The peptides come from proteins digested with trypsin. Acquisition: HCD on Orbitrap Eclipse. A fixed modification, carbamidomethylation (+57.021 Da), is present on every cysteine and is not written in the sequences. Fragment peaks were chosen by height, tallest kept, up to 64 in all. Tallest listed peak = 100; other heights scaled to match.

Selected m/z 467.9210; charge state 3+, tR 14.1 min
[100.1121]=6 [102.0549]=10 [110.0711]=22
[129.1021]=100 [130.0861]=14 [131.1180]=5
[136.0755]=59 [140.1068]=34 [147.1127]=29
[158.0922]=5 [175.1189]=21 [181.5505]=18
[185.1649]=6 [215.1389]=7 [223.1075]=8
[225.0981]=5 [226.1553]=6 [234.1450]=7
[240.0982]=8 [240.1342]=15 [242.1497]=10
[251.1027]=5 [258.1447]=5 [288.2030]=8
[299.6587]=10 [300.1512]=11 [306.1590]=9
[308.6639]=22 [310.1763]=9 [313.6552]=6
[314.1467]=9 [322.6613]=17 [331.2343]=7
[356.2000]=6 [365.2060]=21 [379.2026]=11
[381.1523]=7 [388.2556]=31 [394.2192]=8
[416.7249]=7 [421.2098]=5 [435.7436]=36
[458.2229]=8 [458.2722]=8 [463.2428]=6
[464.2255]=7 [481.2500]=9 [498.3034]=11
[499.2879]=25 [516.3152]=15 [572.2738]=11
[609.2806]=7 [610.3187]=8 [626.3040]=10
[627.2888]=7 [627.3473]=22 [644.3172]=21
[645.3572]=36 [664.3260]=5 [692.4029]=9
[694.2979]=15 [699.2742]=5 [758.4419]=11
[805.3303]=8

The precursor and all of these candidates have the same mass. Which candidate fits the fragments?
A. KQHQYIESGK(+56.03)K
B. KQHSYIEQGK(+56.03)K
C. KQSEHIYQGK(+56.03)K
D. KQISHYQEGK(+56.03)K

B. The number of matched b and y ions is 4 for A, 11 for B, 4 for C and 5 for D.

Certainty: 90%
Explained peaks: 147.1127 is y1 | 331.2343 is y2 | 388.2556 is y3 | 516.3152 is y4 | 645.3572 is y5 | 758.4419 is y6 | 394.2192 is b3 | 481.2500 is b4 | 644.3172 is b5 | 322.6613 is b5^2 | 379.2026 is b6^2 | 129.1021 is y1-H2O | 130.0861 is y1-NH3 | 498.3034 is y4-H2O | 499.2879 is y4-NH3 | 627.3473 is y5-H2O | 240.1342 is b2-NH3 | 463.2428 is b4-H2O | 464.2255 is b4-NH3 | 626.3040 is b5-H2O | 627.2888 is b5-NH3 | 313.6552 is b5-H2O^2 | 314.1467 is b5-NH3^2 | 223.1075 is int. SY-CO | 225.0981 is int. HS | 242.1497 is int. GK(+56.03) | 251.1027 is int. SY | 102.0549 is imm. E | 110.0711 is imm. H | 136.0755 is imm. Y